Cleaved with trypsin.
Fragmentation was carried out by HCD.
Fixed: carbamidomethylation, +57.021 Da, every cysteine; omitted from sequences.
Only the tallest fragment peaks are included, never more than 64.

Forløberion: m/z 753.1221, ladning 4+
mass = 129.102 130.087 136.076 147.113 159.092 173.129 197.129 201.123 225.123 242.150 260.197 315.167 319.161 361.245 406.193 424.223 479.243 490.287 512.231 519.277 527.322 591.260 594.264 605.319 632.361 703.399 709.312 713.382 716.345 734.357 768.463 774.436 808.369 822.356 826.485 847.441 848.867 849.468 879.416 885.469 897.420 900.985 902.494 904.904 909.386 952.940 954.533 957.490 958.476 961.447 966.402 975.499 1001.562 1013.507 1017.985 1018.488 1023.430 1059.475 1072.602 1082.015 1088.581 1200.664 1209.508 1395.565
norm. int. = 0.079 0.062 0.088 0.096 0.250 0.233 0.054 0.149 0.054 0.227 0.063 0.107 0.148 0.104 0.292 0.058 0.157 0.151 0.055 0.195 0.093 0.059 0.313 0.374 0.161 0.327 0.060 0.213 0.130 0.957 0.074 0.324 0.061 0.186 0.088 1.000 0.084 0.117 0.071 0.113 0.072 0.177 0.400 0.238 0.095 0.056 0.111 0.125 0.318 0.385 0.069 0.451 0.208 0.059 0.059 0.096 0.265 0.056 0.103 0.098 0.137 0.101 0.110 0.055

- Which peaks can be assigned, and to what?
  y1 = 147.113, y2 = 260.197, y3 = 361.245, y4 = 490.287, y5 = 605.319, y6 = 734.357, y7 = 847.441, y7++ = 424.223, y8 = 975.499, y9 = 1088.581, y16++ = 900.985, b5 = 594.264, b7 = 822.356, b8 = 909.386, b9 = 966.402, b10 = 1023.430, b11 = 1209.508, b13 = 1395.565, b17++ = 904.904, b18++ = 961.447, b19++ = 1017.985, b20++ = 1082.015, y1-H2O = 129.102, y1-NH3 = 130.087, y6-H2O = 716.345, y8-H2O = 957.490, y8-NH3 = 958.476, b18-NH3++ = 952.940, int LQ = 242.150, int EGK = 315.167, imm. W = 159.092, b19++ M+1 = 1018.488

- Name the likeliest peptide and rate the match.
  NNLHDPMSGGWGEGKDLLLQLEDETLK
Estimated confidence: 0.99